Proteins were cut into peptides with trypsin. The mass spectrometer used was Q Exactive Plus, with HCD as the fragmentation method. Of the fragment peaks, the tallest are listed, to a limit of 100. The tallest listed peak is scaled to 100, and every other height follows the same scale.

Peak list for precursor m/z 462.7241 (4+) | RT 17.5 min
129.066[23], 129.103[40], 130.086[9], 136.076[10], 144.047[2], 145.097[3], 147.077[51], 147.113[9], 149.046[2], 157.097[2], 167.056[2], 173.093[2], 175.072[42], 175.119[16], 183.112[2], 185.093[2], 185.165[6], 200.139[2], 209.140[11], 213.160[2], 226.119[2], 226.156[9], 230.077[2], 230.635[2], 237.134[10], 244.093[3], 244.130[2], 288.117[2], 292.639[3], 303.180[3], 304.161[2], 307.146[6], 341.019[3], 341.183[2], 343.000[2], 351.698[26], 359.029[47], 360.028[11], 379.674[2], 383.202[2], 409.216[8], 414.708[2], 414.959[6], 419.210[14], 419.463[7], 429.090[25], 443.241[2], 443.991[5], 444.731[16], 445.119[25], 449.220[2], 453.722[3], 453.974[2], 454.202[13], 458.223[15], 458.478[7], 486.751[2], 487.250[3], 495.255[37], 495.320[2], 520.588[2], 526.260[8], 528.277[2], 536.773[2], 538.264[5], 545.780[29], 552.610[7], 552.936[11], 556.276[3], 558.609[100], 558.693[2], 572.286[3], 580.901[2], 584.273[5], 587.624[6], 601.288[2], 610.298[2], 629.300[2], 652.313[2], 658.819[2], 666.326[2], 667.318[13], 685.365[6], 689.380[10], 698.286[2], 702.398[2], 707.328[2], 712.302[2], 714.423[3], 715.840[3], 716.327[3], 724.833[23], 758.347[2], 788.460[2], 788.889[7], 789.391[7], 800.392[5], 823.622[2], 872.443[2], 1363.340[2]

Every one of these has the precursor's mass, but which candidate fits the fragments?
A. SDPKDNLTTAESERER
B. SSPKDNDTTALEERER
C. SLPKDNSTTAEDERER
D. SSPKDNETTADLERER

The answer is D, SSPKDNETTADLERER. b and y ions with a match: 5 for A, 12 for B, 4 for C and 19 for D.

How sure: confident
Annotated peaks:
ion	m/z
internal-TA-CO	145.097
a2	147.077
internal-SP-CO	157.097
internal-TA	173.093
b2	175.072
y1	175.119
internal-SP	185.093
internal-PK	226.156
internal-DN	230.077
y3²⁺	230.635
internal-NE	244.093
a3	244.130
internal-TAD	288.117
y2	304.161
internal-PKD	341.183
y5²⁺	351.698
b7²⁺	379.674
y6²⁺	409.216
y14⁴⁺	419.210
y14⁴⁺ isotope	419.463
y3-NH3	443.241
y7²⁺	444.731
precursor-H2O⁴⁺	458.223
precursor-H2O⁴⁺ isotope	458.478
y8²⁺	495.255
y13³⁺	526.260
internal-LERE	528.277
y9-H2O²⁺	536.773
y9²⁺	545.780
y14³⁺	558.609
y4-NH3	572.286
internal-PKDNE	584.273
y15³⁺	587.624
y10-H2O²⁺	601.288
y10²⁺	610.298
b6	629.300
y11-NH3²⁺	658.819
y11²⁺	667.318
y5-NH3	685.365
y5	702.398
y12-H2O²⁺	715.840
y12-NH3²⁺	716.327
y12²⁺	724.833
y13²⁺	788.889
y13²⁺ isotope	789.391
y6-NH3	800.392